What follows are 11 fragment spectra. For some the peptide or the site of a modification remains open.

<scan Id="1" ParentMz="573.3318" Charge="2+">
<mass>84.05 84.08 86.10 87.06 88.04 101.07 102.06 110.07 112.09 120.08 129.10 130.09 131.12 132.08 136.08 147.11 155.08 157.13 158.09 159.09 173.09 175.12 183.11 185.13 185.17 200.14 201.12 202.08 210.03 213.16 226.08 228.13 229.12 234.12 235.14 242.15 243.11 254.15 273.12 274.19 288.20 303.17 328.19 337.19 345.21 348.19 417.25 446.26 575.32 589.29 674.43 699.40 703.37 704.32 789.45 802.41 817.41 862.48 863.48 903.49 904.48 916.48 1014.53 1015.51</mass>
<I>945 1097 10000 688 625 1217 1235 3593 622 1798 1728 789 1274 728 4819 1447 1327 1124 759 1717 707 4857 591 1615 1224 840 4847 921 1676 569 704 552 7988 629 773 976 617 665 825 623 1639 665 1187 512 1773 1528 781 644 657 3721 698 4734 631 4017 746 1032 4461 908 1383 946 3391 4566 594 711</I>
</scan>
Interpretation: LAYVPGVTPTK (prob. 99%)
Monoisotopic mass: 1144.6492 Da; Share of listed intensity explained: 30%; From protein: Hca operon transcriptional activator (hcaR7, A0ABY3Z9Z3); Position in protein: 12-22
Fragment ions: y1 (147.11) | y3 (345.21) | y4 (446.26) | y7 (699.40) | b2 (185.13) | b3 (348.19) | y1-18 (129.10) | y1-17 (130.09) | y3-17 (328.19) | a2 (157.13) | internal-VPG (254.15) | imm(K-17) (84.08) | imm(L/I) (86.10) | imm(Y) (136.08)

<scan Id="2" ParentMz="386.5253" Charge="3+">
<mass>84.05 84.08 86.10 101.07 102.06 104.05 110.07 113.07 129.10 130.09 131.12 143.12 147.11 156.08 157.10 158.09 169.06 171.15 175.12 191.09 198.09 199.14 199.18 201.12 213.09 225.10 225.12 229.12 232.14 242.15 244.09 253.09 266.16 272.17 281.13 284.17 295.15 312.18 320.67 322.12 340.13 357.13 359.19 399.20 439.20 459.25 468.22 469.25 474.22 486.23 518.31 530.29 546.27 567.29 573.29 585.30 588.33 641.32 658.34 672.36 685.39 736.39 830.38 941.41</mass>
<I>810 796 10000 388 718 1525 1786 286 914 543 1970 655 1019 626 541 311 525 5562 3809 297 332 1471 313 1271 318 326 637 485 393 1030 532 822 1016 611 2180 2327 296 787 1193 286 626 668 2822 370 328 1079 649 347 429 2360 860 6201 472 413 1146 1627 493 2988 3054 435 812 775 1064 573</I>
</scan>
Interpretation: VVEGGMVSDHK (prob. 99%)
Monoisotopic mass: 1156.5547 Da; Share of listed intensity explained: 34%; From protein: Pyruvate kinase (pyk2, A0ABY3Z8J8); Position in protein: 145-155
Fragment ions: y1 (147.11) | y2 (284.17) | y3 (399.20) | y4 (486.23) | y5 (585.30) | y8 (830.38) | b2 (199.14) | y1-18 (129.10) | y1-17 (130.09) | y2-18 (266.16) | y4-18 (468.22) | y5-18 (567.29) | y9-18 (941.41) | a2 (171.15) | internal-EGG (244.09) | internal-SDH-18 (322.12) | internal-SDH (340.13) | internal-VSDH (439.20) | imm(E-18) (84.05) | imm(K-17) (84.08) | imm(E) (102.06) | imm(M) (104.05) | imm(H) (110.07)

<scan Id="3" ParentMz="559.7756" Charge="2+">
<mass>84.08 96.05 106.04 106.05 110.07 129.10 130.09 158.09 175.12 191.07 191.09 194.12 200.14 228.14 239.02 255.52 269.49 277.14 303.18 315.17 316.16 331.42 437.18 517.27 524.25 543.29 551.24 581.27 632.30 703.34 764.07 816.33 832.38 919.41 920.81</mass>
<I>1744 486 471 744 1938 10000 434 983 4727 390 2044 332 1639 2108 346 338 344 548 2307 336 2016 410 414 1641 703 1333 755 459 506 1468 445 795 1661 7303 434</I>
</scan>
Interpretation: AKSEADAAAER (prob. 99%)
Monoisotopic mass: 1117.5364 Da; Share of listed intensity explained: 41%; From protein: ATP synthase epsilon chain (atpC, A0ABY3Z3C8); Position in protein: 104-114
Fragment ions: y1 (175.12) | y5 (517.27) | y6 (632.30) | y7 (703.34) | y8 (832.38) | y9 (919.41) | b2 (200.14) | y1-17 (158.09) | imm(K-17) (84.08)

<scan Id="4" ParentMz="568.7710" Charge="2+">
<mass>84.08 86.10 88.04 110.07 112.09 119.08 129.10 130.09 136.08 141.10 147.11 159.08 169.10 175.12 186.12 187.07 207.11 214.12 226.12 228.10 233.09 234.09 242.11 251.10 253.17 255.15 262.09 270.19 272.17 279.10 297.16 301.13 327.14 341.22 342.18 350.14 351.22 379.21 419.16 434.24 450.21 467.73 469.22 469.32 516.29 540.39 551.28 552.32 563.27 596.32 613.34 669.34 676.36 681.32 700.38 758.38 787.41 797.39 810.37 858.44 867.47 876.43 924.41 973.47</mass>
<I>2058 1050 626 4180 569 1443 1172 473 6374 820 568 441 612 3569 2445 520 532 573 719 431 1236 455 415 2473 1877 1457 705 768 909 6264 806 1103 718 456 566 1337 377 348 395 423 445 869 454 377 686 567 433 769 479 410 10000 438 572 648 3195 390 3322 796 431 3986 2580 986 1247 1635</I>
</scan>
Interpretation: YDASSPGGVQR (prob. 99%)
Monoisotopic mass: 1135.5258 Da; Share of listed intensity explained: 54%; From protein: Lipoprotein (SRIMR7_21695, A0ABY3Z5D8); Position in protein: 247-257
Fragment ions: y1 (175.12) | y5 (516.29) | y6 (613.34) | y7 (700.38) | y8 (787.41) | y9 (858.44) | y10 (973.47) | b2 (279.10) | b3 (350.14) | y6-17 (596.32) | y7-17(2+) (342.18) | b4-18 (419.16) | a2 (251.10) | internal-AS (159.08) | internal-DA (187.07) | internal-GGV (214.12) | internal-SPG (242.11) | imm(D) (88.04) | imm(R-17) (112.09) | imm(Y) (136.08)

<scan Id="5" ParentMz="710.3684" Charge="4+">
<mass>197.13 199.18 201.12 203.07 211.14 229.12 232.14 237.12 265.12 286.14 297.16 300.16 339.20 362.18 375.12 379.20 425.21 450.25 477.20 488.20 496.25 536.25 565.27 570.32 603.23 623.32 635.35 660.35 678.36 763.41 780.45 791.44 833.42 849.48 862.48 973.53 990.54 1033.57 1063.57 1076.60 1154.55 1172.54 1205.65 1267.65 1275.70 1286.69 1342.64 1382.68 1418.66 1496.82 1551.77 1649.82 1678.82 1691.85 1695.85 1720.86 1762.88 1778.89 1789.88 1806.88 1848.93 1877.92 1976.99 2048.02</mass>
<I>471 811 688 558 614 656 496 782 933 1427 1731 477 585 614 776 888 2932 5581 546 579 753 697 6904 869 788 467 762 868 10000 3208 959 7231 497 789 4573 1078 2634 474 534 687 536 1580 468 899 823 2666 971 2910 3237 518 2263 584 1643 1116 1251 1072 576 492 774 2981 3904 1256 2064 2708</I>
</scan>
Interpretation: AVDSGDLDPVHVHPLPAQQAILDAFGR (prob. 99%)
Monoisotopic mass: 2837.4460 Da; Share of listed intensity explained: 64%; From protein: Sporulation-control protein spo0M (spo0M, A0ABY3ZEF1); Position in protein: 128-154
Fragment ions: y2 (232.14) | y3 (379.20) | y4 (450.25) | y5 (565.27) | y6 (678.36) | y7 (791.44) | y8 (862.48) | y9 (990.54) | y12 (1286.69) | y14 (1496.82) | y19(2+) (1033.57) | b3 (286.14) | b13 (1342.64) | b16 (1649.82) | b17 (1720.86) | b18 (1848.93) | b19 (1976.99) | b20 (2048.02) | y3-17 (362.18) | y6-18 (660.35) | internal-PV (197.13) | internal-DL-28 (201.12) | internal-DS (203.07) | internal-PL (211.14) | internal-DL (229.12) | internal-PAQ (297.16) | internal-DSGD (375.12) | internal-PAQQ (425.21) | internal-PAQQA (496.25) | internal-PVHVH (570.32)

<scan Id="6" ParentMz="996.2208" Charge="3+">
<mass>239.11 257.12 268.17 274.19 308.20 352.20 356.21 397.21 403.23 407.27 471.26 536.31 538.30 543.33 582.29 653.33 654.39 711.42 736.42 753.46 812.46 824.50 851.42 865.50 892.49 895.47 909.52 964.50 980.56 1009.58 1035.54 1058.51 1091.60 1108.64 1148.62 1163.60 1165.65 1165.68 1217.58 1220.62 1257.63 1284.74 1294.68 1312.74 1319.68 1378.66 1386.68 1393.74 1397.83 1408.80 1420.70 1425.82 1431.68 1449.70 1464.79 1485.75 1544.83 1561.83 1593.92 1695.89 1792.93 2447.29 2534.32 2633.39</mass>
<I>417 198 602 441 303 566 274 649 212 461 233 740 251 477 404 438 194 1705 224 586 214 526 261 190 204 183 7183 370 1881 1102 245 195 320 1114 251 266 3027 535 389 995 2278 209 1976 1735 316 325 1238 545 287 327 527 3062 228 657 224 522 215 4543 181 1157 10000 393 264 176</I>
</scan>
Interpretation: KGNILQVAGQVGFLPAVEGQAPTPAGPTLR (prob. 99%)
Monoisotopic mass: 2985.6400 Da; Share of listed intensity explained: 54%; From protein: Enamine/imine deaminase (yabJ2, A0ABY3Z058); Position in protein: 25-54
Fragment ions: y5 (543.33) | y7 (711.42) | y8 (812.46) | y9 (909.52) | y10 (980.56) | y12 (1165.65) | y13 (1294.68) | y14 (1393.74) | y15 (1464.79) | y16 (1561.83) | b6 (654.39) | b7 (753.46) | b8 (824.50) | b10 (1009.58) | b12 (1165.68) | b13 (1312.74) | b14 (1425.82) | b16 (1593.92) | y9-17 (892.49) | b14-17 (1408.80) | a13 (1284.74) | a14 (1397.83) | internal-PAV (268.17) | internal-PAVE (397.21) | internal-PAVEGQ (582.29)

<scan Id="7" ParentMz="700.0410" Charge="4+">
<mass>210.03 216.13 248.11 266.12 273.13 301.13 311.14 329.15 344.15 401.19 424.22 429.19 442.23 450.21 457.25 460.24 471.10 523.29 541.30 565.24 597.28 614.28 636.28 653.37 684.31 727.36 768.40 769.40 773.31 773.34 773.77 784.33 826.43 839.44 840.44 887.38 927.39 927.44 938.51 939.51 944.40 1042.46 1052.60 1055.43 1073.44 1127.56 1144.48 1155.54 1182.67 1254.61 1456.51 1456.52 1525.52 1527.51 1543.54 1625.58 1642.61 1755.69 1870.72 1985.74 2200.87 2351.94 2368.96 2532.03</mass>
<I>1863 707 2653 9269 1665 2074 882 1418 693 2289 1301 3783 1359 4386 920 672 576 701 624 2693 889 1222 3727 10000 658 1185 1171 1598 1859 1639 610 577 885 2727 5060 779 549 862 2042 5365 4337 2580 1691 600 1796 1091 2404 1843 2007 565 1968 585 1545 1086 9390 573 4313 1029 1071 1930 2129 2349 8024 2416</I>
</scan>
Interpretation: FERQHMDSSTSAASSSNYC(cam)NQMMK (prob. 60%)
Fragment ions: y17(2+) (927.39) | b7 (944.40)

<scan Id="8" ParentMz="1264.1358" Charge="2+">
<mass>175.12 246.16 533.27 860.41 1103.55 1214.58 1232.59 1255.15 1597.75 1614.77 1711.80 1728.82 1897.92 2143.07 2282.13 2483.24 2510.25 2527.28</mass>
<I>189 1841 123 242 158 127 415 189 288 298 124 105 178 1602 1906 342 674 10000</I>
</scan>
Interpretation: LGVDSLTINPGLDESRPTETADAR (prob. 90%)
Monoisotopic mass: 2526.2562 Da; Share of listed intensity explained: 94%; From protein: D-glycero-alpha-D-manno-heptose 1-phosphate guanylyltransferase (hddC2, A0ABY3ZGF4); Position in protein: 573-596
Fragment ions: y1 (175.12) | y2 (246.16) | y5 (533.27) | y8 (860.41) | y10 (1103.55) | y11 (1232.59) | y15 (1614.77) | y16 (1728.82) | y20 (2143.07) | b22 (2282.13) | y11-18 (1214.58) | y15-17 (1597.75) | y16-17 (1711.80) | precursor-18(2+) (1255.15) | precursor (2527.28)

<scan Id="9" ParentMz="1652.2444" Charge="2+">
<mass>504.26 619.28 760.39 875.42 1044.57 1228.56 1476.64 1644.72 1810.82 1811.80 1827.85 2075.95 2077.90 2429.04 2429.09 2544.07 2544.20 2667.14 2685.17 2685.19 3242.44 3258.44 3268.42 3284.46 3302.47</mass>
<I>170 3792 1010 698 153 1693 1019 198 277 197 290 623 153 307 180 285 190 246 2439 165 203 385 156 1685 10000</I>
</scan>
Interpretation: FRAEDPASGPMTTDQGVTVDHTDDSLQAGER (prob. 60%)
Fragment ions: y7 (760.39) | y8 (875.42) | y11 (1228.56) | y17 (1827.85) | y26 (2685.19) | b4 (504.26) | b5 (619.28) | b14 (1476.64) | b20 (2075.95) | b23 (2429.04) | b24 (2544.07) | y17-17 (1810.82)

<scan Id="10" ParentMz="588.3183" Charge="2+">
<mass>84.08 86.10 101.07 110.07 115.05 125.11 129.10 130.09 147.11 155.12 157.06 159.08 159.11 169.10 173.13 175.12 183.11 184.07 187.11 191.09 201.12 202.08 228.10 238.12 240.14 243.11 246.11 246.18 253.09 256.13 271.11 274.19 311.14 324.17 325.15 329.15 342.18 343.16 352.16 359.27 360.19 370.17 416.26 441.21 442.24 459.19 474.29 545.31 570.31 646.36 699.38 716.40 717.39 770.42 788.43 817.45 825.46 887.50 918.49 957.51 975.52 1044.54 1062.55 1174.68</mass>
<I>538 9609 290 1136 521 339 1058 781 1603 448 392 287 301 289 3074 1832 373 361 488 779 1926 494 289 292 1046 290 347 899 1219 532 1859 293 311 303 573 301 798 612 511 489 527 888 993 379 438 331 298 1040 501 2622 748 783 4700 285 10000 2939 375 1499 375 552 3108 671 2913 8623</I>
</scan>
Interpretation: LSGTTQNDIVK (prob. 99%)
Monoisotopic mass: 1174.6194 Da; Share of listed intensity explained: 43%; From protein: Methylmalonyl-CoA mutase (scpA1, A0ABY3YWQ3); Position in protein: 118-128
Fragment ions: y1 (147.11) | y2 (246.18) | y3 (359.27) | y4 (474.29) | y6 (716.40) | y7 (817.45) | y8 (918.49) | y9 (975.52) | y10 (1062.55) | b2 (201.12) | y1-18 (129.10) | y1-17 (130.09) | y6-17 (699.38) | y9-18 (957.51) | y10-18 (1044.54) | b2-18 (183.11) | b3-18 (240.14) | a2 (173.13) | internal-SGT-18 (228.10) | internal-SGT (246.11) | internal-NDI (343.16) | internal-TQND (459.19) | imm(K-17) (84.08) | imm(L/I) (86.10) | imm(Q) (101.07)

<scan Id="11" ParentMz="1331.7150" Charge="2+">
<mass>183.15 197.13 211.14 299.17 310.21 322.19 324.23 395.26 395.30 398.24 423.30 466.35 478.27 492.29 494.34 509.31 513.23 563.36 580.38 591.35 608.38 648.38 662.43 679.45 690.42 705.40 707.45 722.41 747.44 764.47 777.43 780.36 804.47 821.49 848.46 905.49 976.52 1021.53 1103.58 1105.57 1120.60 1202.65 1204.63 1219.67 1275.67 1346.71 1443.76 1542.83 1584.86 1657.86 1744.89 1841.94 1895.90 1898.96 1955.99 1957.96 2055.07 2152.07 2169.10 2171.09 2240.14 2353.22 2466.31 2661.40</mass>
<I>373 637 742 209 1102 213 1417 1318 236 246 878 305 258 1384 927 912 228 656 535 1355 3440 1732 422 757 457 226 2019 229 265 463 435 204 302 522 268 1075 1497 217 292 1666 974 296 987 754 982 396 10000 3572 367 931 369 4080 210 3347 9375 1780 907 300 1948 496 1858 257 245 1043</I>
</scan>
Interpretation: VPLLANVGGPSDVPAAVEAGAEGVGLFR (prob. 99%)
Monoisotopic mass: 2661.4126 Da; Share of listed intensity explained: 89%; From protein: Phosphoenolpyruvate-protein phosphotransferase (ptsI, A0ABY3ZB37); Position in protein: 261-288
Fragment ions: y2 (322.19) | y4 (492.29) | y6 (648.38) | y7 (777.43) | y8 (848.46) | y9 (905.49) | y10 (976.52) | y11 (1105.57) | y12 (1204.63) | y13 (1275.67) | y14 (1346.71) | y15 (1443.76) | y16 (1542.83) | y17 (1657.86) | y18 (1744.89) | y19 (1841.94) | y20 (1898.96) | y21 (1955.99) | y22 (2055.07) | y23 (2169.10) | y24 (2240.14) | y25 (2353.22) | y26 (2466.31) | b2 (197.13) | b3 (310.21) | b4 (423.30) | b5 (494.34) | b6 (608.38) | b7 (707.45) | b8 (764.47) | b9 (821.49) | b12 (1120.60) | b13 (1219.67) | y23-17 (2152.07) | b7-17 (690.42) | b8-17 (747.44) | b9-17 (804.47) | b12-17 (1103.58) | b13-17 (1202.65) | a4 (395.30) | a6 (580.38) | a7 (679.45) | internal-PL-28 (183.15) | internal-PL (211.14) | internal-LAN (299.17) | internal-PLL (324.23) | internal-PLLA (395.26) | internal-LANV (398.24) | internal-PLLAN (509.31)

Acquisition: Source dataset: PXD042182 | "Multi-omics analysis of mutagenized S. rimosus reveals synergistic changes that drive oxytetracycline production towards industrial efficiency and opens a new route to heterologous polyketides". The sample is from Streptomyces rimosus subsp. rimosus. The digestion used trypsin. Measured on Q Exactive HF. Note that fragments of known charge are reported as if singly charged.